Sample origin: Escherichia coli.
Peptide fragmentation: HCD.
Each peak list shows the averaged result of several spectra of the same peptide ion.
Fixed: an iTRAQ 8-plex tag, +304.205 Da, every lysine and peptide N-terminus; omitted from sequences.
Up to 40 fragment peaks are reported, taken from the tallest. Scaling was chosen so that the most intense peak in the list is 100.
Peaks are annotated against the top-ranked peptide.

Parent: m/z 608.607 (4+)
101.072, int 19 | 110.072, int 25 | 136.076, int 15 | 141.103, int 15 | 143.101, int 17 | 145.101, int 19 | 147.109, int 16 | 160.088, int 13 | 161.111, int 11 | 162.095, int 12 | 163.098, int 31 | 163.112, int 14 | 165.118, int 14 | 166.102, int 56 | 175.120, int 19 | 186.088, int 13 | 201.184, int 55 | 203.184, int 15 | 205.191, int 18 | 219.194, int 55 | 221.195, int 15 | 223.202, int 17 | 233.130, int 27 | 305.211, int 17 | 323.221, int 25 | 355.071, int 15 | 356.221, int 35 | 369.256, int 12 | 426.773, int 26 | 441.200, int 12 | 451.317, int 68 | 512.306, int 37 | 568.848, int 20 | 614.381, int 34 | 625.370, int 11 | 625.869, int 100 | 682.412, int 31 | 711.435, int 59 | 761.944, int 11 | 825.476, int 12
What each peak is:
451.32: y1+ +K
614.38: y2+ +Y
711.44: y3+ +P
356.22: y3++
369.26: b1++ +K
426.77: b2++ +D
512.31: b4++ +GN
568.85: b5++ +L
625.87: b6++ +N
682.41: b7++ +L
825.48: b10++ +TGQ
186.09: internal GQ
101.07: imm(Q)
136.08: imm(Y)
305.21: cleaved tag
First choice: KDGNLNLTGQAPYK
How sure: 0.99
Mods: only the fixed ones | Chemical formula: C87[13C]21H179N28[15N]3O31 | Calculated mass: 2430.3999 Da | Bond coverage: 10 of 13 | Species: Escherichia coli | Order taken from the database: G3-N4, T8-Q10